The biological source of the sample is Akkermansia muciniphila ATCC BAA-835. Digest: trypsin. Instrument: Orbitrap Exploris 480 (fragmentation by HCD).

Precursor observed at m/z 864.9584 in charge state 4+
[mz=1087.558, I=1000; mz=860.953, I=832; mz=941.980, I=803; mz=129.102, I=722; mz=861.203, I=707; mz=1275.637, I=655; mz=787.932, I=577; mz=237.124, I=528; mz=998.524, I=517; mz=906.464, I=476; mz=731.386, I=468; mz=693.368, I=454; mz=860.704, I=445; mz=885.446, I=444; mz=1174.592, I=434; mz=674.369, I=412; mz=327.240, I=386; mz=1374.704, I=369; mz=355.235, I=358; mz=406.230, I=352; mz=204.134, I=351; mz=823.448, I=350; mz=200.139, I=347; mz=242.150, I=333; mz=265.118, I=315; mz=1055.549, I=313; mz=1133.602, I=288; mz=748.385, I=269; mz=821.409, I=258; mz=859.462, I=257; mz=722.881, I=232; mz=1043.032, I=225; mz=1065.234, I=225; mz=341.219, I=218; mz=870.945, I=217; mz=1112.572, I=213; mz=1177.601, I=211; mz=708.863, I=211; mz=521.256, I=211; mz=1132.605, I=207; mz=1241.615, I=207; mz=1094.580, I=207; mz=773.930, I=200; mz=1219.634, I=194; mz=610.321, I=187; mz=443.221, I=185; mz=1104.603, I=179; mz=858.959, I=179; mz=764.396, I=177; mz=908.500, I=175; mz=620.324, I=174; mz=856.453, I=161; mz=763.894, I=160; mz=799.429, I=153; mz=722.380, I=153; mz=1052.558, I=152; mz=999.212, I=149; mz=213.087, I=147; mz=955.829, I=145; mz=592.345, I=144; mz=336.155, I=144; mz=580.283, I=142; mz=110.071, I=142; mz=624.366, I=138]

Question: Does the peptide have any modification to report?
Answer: None to report.

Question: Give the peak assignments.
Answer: {"immonium H": 110.071, "y1-H2O+": 129.102, "internal AK": 200.139, "y2+": 204.134, "a2+": 237.124, "internal AAV": 242.150, "b2+": 265.118, "b3+": 336.155, "internal IAAV": 355.235, "y4+": 406.230, "y8++": 443.221, "y5+": 521.256, "b5+": 592.345, "b11++": 610.321, "y6+": 620.324, "b12++": 674.369, "b13-H2O++": 722.380, "b13-NH3++": 722.881, "b13++": 731.386, "y7+": 748.385, "y14++": 763.894, "y14++ 13C": 764.396, "b14++": 787.932, "y15++": 821.409, "b15++": 823.448, "b16++": 858.959, "b16++ 13C": 859.462, "prec-NH3++++": 860.704, "prec-NH3++++ 13C": 860.953, "prec-NH3++++ 13C2": 861.203, "y16++": 870.945, "y8+": 885.446, "b8+": 906.464, "b17++": 908.500, "y18++": 941.980, "y27+++": 955.829, "y9+": 998.524, "y20++": 1055.549, "b10+": 1104.603, "y10+": 1112.572, "b11+": 1219.634, "y11+": 1241.615}

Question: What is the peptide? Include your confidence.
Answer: TYAKKGQEVVDKNIAAVDATLENLHQVDTTGK (99%)

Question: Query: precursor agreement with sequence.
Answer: Theoretical m/z = 864.9547, thus error = +4.3 ppm.

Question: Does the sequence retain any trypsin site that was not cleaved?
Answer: No cut occurred after K4, K5 and K12, so the count is 3.